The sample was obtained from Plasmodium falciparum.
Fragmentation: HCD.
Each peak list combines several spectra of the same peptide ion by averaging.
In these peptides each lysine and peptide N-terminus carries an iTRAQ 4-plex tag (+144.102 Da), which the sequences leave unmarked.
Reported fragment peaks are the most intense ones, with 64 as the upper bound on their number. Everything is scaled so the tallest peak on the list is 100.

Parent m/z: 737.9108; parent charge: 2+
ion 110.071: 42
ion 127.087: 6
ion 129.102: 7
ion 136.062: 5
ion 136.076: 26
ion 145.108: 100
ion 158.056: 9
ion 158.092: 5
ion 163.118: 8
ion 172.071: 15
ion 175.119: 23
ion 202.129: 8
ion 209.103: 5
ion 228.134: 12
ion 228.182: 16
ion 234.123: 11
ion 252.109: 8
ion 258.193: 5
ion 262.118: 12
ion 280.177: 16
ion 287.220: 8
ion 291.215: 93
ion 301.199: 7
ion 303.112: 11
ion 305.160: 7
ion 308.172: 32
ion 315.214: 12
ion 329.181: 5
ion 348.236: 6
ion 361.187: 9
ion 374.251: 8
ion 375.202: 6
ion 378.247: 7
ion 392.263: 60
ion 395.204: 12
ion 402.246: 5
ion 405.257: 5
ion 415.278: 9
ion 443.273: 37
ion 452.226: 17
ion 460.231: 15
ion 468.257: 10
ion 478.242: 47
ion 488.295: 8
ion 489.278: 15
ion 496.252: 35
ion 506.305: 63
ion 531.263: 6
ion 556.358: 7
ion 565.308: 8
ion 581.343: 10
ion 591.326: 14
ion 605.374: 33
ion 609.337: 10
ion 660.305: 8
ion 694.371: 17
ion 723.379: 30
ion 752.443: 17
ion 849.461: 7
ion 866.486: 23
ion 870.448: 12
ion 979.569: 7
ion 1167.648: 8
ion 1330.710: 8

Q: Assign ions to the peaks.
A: [(291.215, "y1"), (392.263, "y2"), (506.305, "y3"), (605.374, "y4"), (752.443, "y5"), (866.486, "y6"), (979.569, "y7"), (1167.648, "y9"), (308.172, "b1"), (395.204, "b2"), (496.252, "b3"), (609.337, "b4"), (723.379, "b5"), (870.448, "b6"), (374.251, "y2-H2O"), (488.295, "y3-H2O"), (489.278, "y3-NH3"), (849.461, "y6-NH3"), (478.242, "b3-H2O"), (591.326, "b4-H2O"), (280.177, "a1"), (468.257, "a3"), (581.343, "a4"), (228.134, "internal IN"), (234.123, "internal NF-CO"), (262.118, "internal NF"), (329.181, "internal TIN"), (361.187, "internal NFV"), (375.202, "internal INF"), (136.076, "Y immonium"), (145.108, "intact tag")]

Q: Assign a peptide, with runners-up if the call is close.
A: YSTINFVNTK
Estimated probability: 0.99

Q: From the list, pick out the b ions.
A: b1, b2, b3, b4, b5 and b6.

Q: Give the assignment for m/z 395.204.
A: The identity of the m/z 395.204 peak is b2: the first 2 residues (YS), charge 1+.

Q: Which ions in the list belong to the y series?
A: y1, y2, y3, y4, y5, y6, y7 and y9.